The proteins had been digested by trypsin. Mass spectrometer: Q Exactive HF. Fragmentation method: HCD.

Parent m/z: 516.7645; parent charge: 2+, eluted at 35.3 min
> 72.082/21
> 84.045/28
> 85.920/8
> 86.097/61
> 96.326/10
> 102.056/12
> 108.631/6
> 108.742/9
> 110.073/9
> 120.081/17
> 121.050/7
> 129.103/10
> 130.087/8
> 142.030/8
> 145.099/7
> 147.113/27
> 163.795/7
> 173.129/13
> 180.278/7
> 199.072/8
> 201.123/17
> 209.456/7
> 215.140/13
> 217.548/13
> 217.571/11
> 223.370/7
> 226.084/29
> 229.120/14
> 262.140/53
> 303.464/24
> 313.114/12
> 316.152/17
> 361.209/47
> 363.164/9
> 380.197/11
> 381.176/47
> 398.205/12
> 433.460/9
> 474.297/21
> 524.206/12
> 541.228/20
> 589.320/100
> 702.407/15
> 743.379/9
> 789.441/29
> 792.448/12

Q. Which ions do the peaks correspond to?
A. 147.113: y1 +K, 262.140: y2 +D, 361.209: y3 +V, 474.297: y4 +I, 589.320: y5 +D, 702.407: y6 +I, 789.441: y7 +S, 129.103: y1-H2O, 130.087: y1-NH3, 226.084: b2-H2O, 313.114: b3-H2O, 541.228: b5-H2O, 102.056: a1, 173.129: int(SI-CO), 201.123: int(SI), 229.120: int(ID), 316.152: int(SID), 72.082: imm(V), 84.045: imm(E-H2O), 86.097: imm(L/I)

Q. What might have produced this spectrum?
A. ENSIDIVDK
Estimated probability: 99%

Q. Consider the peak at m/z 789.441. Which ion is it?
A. m/z 789.441 corresponds to y7, i.e. the last 7 residues (SIDIVDK), charge 1+.

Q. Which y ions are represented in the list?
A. y1, y2, y3, y4, y5, y6 and y7.